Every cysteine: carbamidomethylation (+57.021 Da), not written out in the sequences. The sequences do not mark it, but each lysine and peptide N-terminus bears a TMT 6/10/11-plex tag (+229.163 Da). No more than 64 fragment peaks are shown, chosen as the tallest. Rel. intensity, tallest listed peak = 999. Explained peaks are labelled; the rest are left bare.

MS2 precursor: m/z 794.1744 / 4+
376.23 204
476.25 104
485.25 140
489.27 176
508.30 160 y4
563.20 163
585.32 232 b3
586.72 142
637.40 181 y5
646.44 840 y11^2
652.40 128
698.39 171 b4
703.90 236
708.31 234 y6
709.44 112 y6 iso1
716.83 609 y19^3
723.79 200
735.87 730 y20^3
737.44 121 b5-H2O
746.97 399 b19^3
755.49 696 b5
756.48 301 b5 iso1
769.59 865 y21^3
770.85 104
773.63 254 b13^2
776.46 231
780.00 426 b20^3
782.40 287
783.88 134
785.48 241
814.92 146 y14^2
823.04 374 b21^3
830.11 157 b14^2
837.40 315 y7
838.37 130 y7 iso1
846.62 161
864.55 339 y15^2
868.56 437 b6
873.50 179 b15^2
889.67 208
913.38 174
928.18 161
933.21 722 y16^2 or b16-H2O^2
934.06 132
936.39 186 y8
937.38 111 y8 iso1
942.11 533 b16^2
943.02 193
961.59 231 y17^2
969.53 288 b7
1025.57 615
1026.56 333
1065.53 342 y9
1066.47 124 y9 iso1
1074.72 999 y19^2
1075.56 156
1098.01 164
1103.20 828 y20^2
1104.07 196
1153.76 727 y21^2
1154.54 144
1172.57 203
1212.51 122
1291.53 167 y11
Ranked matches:
* LLELGITGPEGHVLSHPEEVEAEAVYR, 99%
PTMs: only the fixed ones; Chemical formula: C139[13C]4H226N35[15N]O45; Calculated monoisotopic mass: 3172.6607 Da; Precursor mass error: +2.4 ppm; Explained intensity: 71%; Backbone bonds with an ion: 18 of 26; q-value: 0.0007; Taxon: Homo sapiens; Order taken from the database: L1-E3, P9-E10, G11-H12, P17-E18, A24-R27

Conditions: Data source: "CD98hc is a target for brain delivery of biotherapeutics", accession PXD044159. Source organism: Homo sapiens. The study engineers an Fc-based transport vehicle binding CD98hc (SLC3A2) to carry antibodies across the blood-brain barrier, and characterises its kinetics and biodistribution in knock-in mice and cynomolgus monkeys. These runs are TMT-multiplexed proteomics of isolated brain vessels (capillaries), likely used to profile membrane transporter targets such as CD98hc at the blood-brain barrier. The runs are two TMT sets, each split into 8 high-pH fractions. For digestion, trypsin was used. For these measurements the instrument was Orbitrap Fusion and fragmentation was done by CID. Fragments were measured at unit resolution, so match them within 0.5 m/z.